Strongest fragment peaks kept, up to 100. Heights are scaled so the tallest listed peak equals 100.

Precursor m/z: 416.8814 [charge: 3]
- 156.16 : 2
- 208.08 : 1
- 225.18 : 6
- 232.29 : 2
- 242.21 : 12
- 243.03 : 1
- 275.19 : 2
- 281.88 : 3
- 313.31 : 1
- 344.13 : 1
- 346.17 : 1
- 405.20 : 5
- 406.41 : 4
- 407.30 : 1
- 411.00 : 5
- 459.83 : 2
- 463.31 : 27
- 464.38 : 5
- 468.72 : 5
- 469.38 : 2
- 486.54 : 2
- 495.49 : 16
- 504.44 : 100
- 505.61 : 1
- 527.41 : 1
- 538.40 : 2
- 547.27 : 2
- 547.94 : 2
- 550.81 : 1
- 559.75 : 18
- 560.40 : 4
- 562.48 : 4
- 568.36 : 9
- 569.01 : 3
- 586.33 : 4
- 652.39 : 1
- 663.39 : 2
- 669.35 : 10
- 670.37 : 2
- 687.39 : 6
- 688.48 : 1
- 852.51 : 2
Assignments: y4+ (463.31); y5+ (562.48); y5++ (281.88); y6+ (663.39); y9++ (468.72); y10++ (504.44); b2+ (242.21); b6+ (586.33); b7+ (687.39); b11++ (547.27); y2-H2O+ (275.19); y9-H2O++ (459.83); y10-H2O++ (495.49); b2-NH3+ (225.18); b7-H2O+ (669.35); y11-NH3++ or y11-H2O++ (559.75); y11++ or b6-H2O+ (568.36); parent-H2O+++ (411.00); y4+ 13C (464.38); b7+ 13C (688.48)
Sequence: IQASGETVGLHH, probability 99%
Modifications: none; Calculated monoisotopic mass: 1247.6258 Da; Explained intensity: 85%; Cleavages seen: 6 of 11; Measured neutral mass: 1247.622 Da; Peptide ends: one end was not made by the enzyme; Order not shown by the fragments: I1-Q2, S4-E6, G9-H11

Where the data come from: Source species: Arabidopsis thaliana. The study examines autophosphorylation sites of recombinant Arabidopsis phototropin2 (Phot2). Wild-type Phot2 or a kinase-dead derivative (Phot2-DN) was incubated with ATP under different conditions, such as blue light or darkness, and then analysed for phosphorylation. Recorded for this sample: material: recombinant phototropin2 protein. The protease used was trypsin. Spectrometer: LTQ Orbitrap. The fragment scans are low resolution (about ±0.5 m/z).